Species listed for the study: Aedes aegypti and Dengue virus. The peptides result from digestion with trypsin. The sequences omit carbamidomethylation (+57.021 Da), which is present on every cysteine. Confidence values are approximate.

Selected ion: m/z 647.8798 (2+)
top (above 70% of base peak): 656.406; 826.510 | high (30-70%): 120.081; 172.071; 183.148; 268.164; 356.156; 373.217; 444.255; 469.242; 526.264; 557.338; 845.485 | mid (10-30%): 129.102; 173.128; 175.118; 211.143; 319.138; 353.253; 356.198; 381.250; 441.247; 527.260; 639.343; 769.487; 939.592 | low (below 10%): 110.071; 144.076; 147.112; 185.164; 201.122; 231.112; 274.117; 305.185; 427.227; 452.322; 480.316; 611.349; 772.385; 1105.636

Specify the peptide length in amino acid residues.
Peptide length = 12 residues.

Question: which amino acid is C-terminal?
R = arginine.

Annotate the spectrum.
y1 +R = 175.118; y3 +PT = 373.217; y4 +A = 444.255; y5 +L = 557.338; y6 +V = 656.406; y7 +L = 769.487; y8 +G = 826.510; y9 +L = 939.592; b3 +[Gln->pyro-Glu]-QFP = 356.156; b4 +L = 469.242; b5 +G = 526.264; b6 +L = 639.343; y4-NH3 = 427.227; a2 = 231.112; a4 = 441.247; a6 = 611.349; int PL-CO = 183.148; int PL = 211.143; int PLG = 268.164; int PLGL = 381.250; int PLGLV = 480.316; imm F = 120.081

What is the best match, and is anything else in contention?
[Gln->pyro-Glu]-QFPLGLVLAPTR (confidence 0.99)

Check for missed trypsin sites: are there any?
Count: 0.

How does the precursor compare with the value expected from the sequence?
The calculated m/z equals 647.8795; accordingly, the error equals +0.4 ppm.

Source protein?
RNA helicase (5564860, A0A1S4F806, Aedes aegypti), residues 374 to 385; the same sequence is also encoded elsewhere (other genes: 1).

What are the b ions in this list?
b3, b4, b5 and b6.